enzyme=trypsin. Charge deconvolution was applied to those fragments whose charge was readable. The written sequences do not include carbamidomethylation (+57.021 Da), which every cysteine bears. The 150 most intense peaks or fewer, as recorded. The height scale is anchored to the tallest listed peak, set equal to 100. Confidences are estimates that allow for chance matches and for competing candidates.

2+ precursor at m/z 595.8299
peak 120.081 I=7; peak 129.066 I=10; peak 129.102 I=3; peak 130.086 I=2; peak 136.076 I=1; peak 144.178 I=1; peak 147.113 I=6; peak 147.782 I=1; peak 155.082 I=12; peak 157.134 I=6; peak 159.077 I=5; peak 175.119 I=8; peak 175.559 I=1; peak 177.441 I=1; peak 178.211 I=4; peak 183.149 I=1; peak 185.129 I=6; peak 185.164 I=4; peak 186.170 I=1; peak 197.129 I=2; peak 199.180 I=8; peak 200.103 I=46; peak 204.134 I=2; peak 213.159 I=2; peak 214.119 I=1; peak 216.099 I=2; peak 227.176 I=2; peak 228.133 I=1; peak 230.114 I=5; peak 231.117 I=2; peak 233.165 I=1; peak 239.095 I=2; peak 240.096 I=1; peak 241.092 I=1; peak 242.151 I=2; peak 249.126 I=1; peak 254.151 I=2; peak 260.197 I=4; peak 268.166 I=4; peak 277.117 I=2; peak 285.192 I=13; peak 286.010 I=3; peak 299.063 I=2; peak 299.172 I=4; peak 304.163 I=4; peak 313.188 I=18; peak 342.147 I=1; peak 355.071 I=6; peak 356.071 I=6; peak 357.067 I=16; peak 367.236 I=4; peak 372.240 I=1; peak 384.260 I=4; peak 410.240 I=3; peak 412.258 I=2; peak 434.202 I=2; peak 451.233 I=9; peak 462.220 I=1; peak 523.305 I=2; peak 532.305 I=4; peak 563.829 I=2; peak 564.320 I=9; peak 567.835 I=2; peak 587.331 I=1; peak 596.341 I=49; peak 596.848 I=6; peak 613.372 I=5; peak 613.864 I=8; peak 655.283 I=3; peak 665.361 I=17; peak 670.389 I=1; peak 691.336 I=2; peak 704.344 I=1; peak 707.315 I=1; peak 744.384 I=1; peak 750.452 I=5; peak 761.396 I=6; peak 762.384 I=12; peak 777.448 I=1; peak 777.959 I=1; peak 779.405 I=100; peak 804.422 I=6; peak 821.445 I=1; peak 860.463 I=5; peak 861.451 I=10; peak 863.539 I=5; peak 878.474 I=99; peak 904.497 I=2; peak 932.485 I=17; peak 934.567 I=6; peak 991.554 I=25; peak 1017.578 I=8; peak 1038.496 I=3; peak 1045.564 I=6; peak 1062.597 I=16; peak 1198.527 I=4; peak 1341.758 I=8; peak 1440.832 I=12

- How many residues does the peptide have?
  Number of residues: 11.

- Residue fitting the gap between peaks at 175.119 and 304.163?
  gap=129.044; residue=glutamate (E); residue mass=129.043

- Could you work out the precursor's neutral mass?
  The expression (m/z − 1.00728) × 2 evaluates to 1189.645 Da.

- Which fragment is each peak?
  175.119 -> y1; 304.163 -> y2; 451.233 -> y3; 564.320 -> y4; 665.361 -> y5; 779.405 -> y6; 878.474 -> y7; 991.554 -> y8; 1062.597 -> y9; 129.066 -> b2; 200.103 -> b3; 313.188 -> b4; 412.258 -> b5; 434.202 -> y3-NH3; 761.396 -> y6-H2O; 762.384 -> y6-NH3; 860.463 -> y7-H2O; 861.451 -> y7-NH3; 1045.564 -> y9-NH3; 285.192 -> a4; 384.260 -> a5; 157.134 -> internal AL-CO; 185.129 -> internal AL; 185.164 -> internal LV-CO; 213.159 -> internal LV; 214.119 -> internal VN; 216.099 -> internal NT; 249.126 -> internal FE-CO; 277.117 -> internal FE; 120.081 -> imm. F; 186.170 -> internal LV-CO iso1

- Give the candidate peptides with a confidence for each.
  GAALVNTLFER (99%)

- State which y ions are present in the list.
  y1, y2, y3, y4, y5, y6, y7, y8 and y9.